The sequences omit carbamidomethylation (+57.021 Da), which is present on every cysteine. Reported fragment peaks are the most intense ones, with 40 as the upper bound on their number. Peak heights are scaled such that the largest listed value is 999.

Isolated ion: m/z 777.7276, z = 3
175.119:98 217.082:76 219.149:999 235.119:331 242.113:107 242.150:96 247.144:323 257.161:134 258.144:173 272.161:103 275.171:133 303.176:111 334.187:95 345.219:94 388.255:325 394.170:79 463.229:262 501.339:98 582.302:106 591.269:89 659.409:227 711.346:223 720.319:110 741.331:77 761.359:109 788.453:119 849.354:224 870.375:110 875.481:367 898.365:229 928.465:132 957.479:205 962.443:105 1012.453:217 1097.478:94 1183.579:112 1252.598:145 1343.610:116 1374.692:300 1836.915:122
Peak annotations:
  275.17 y2
  388.26 y3
  501.34 y4
  659.41 y6
  788.45 y7
  875.48 y8
  1374.69 y12
  1836.92 y16
  247.14 b2
  957.48 b8
  1183.58 b10
  1343.61 b11
  257.16 y2-18
  258.14 y2-17
  219.15 a2
  217.08 int SE
  235.12 int PH
  242.15 int LQ
  272.16 int SAI
  334.19 int PHV
  463.23 int PHVE
Possible peptides:
1. FVFTPHVEPECLSESAILQK 0.99
Chemical formula: C106H163N25O32S
Mass error: -0.3 ppm
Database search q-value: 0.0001
Protein's organism: Rattus norvegicus
Measured neutral mass: 2330.161 Da

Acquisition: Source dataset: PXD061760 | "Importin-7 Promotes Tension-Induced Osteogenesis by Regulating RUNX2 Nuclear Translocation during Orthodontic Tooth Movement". Derived from Rattus norvegicus. The proteins had been digested by trypsin. The mass spectrometer used for acquisition was Q Exactive. Fragments with a clear isotope pattern were recalculated as singly charged ions.